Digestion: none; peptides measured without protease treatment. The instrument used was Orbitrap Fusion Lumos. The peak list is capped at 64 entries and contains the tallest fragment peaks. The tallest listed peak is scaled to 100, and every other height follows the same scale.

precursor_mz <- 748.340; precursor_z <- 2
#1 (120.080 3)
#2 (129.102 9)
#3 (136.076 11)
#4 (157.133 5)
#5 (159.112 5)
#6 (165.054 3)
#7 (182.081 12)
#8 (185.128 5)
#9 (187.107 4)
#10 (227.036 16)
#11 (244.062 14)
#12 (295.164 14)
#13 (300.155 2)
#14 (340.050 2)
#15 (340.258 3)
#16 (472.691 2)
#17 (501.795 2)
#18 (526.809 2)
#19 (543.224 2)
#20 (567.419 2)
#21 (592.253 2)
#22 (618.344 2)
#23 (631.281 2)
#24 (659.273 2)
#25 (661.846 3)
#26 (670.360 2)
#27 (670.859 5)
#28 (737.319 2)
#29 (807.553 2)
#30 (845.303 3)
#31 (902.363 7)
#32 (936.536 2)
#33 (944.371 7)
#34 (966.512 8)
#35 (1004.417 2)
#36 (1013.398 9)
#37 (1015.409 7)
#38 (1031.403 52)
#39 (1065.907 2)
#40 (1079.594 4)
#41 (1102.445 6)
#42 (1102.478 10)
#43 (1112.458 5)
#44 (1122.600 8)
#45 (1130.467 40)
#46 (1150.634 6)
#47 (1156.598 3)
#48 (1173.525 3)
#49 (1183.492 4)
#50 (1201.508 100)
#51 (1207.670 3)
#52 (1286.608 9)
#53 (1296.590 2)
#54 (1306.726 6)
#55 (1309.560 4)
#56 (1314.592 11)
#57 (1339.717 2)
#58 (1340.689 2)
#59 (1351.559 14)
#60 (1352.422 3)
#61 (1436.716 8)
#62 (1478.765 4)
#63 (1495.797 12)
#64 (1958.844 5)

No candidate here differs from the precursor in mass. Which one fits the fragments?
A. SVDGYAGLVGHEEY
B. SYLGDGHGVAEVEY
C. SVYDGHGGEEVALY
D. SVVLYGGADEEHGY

Option: C; peptide: SVYDGHGGEEVALY. Looking at matched b and y ions, we get 4 for A, 2 for B, 10 for C and 4 for D.

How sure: 0.99
Ion assignments: {"imm. Y": 136.08, "AL-CO internal": 157.13, "a2": 159.11, "y1": 182.08, "AL internal": 185.13, "b2": 187.11, "y2": 295.16, "EVA internal": 300.16, "b12-H2O^2": 592.25, "a6": 631.28, "b6": 659.27, "b9": 902.36, "b10-H2O": 1013.40, "b10": 1031.40, "a11": 1102.48, "b11-H2O": 1112.46, "b11": 1130.47, "b12-H2O": 1183.49, "b12": 1201.51, "b13-H2O": 1296.59, "y12": 1309.56, "b13": 1314.59}